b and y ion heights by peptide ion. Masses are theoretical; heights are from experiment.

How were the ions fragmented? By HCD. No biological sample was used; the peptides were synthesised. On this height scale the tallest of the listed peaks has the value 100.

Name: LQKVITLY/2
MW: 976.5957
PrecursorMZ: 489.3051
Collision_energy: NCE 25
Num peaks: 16
182.08 100 y(1)
242.15 21 b(2)
295.17 24 y(2)
342.23 7 b(6)(2+)
370.24 4 b(3)
396.21 6 y(3)
398.77 14 b(7)(2+)
432.76 2 y(7)(2+)
469.31 9 b(4)
509.30 2 y(4)
582.40 17 b(5)
608.37 1 y(5)
683.45 33 b(6)
736.46 31 y(6)
796.53 28 b(7)
864.52 9 y(7)

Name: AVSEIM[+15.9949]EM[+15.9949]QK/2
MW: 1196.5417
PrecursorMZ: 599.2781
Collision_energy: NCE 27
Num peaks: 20
147.11 6 y(1)
171.11 57 b(2)
258.14 15 b(3)
275.17 4 y(2)
349.65 1 y(5)(2+)
387.19 13 b(4)
406.19 23 y(6)(2+)
422.21 9 y(3)
470.71 2 y(7)(2+)
500.27 4 b(5)
514.23 52 y(8)(2+)
551.25 19 y(4)
563.76 8 y(9)(2+)
647.31 2 b(6)
698.28 48 y(5)
811.37 40 y(6)
923.38 2 b(8)
940.41 18 y(7)
1027.44 100 y(8)
1051.44 1 b(9)

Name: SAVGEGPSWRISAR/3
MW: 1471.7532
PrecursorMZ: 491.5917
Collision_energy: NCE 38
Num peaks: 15
159.08 33 b(2)
175.12 18 y(1)
246.16 2 y(2)
258.14 3 b(3)
333.19 6 y(3)
394.73 2 y(6)(2+)
438.25 2 y(7)(2+)
446.27 9 y(4)
486.77 9 y(8)(2+)
515.28 63 y(9)(2+)
570.79 3 b(11)(2+)
579.80 13 y(10)(2+)
608.32 100 y(11)(2+)
657.85 33 y(12)(2+)
693.37 2 y(13)(2+)

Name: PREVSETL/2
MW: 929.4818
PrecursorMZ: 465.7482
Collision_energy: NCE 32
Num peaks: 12
132.10 43 y(1)
233.15 39 y(2)
241.64 2 b(4)(2+)
254.16 9 b(2)
285.16 6 b(5)(2+)
349.68 7 b(6)(2+)
383.20 11 b(3)
400.20 5 b(7)(2+)
482.27 25 b(4)
569.30 30 b(5)
698.35 100 b(6)
799.39 27 b(7)

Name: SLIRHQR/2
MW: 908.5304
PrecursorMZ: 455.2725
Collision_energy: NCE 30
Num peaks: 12
175.12 100 y(1)
201.12 43 b(2)
303.18 20 y(2)
304.19 3 b(5)(2+)
314.21 4 b(3)
355.21 16 y(5)(2+)
368.22 13 b(6)(2+)
411.76 4 y(6)(2+)
440.24 64 y(3)
470.31 29 b(4)
607.37 24 b(5)
735.43 51 b(6)

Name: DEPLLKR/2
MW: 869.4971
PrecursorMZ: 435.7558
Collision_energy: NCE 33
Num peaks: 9
175.12 29 y(1)
245.08 18 b(2)
265.19 2 y(4)(2+)
303.21 13 y(2)
313.72 86 y(5)(2+)
342.13 2 b(3)
416.30 44 y(3)
529.38 40 y(4)
626.43 100 y(5)

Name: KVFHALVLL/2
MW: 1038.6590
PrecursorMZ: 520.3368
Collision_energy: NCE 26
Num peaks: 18
132.10 24 y(1)
228.17 2 b(2)
245.19 71 y(2)
292.17 3 b(5)(2+)
344.25 4 y(3)
348.71 30 b(6)(2+)
375.24 2 b(3)
398.25 99 b(7)(2+)
454.79 100 b(8)(2+)
457.34 1 y(4)
512.30 7 b(4)
583.34 8 b(5)
665.43 3 y(6)
696.42 22 b(6)
795.49 77 b(7)
812.50 2 y(7)
908.57 22 b(8)
911.57 1 y(8)

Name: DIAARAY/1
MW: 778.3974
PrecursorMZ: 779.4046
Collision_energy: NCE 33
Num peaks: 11
182.08 1 y(1)
229.12 18 b(2)
253.12 3 y(2)
300.16 33 b(3)
371.19 14 b(4)
409.22 6 y(3)
480.26 4 y(4)
527.29 33 b(5)
551.29 7 y(5)
598.33 9 b(6)
664.38 100 y(6)

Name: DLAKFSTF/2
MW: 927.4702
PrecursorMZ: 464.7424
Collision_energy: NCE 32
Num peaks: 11
166.09 100 y(1)
229.12 47 b(2)
267.13 22 y(2)
300.16 9 b(3)
350.69 3 y(6)(2+)
354.17 5 y(3)
501.23 4 y(4)
575.32 9 b(5)
629.33 24 y(5)
662.35 9 b(6)
700.37 79 y(6)

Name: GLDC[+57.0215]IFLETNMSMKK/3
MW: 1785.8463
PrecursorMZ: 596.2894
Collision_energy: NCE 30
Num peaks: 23
147.11 22 y(1)
171.11 57 b(2)
275.21 13 y(2)
286.14 19 b(3)
406.25 6 y(3)
420.21 3 y(7)(2+)
446.17 6 b(4)
484.73 8 y(8)(2+)
493.28 16 y(4)
541.27 19 y(9)(2+)
614.81 55 y(10)(2+)
624.32 16 y(5)
671.35 36 y(11)(2+)
706.32 3 b(6)
738.36 21 y(6)
751.36 36 y(12)(2+)
808.88 100 y(13)(2+)
819.41 3 b(7)
839.41 43 y(7)
968.45 70 y(8)
1081.54 55 y(9)
1228.61 66 y(10)
1341.69 11 y(11)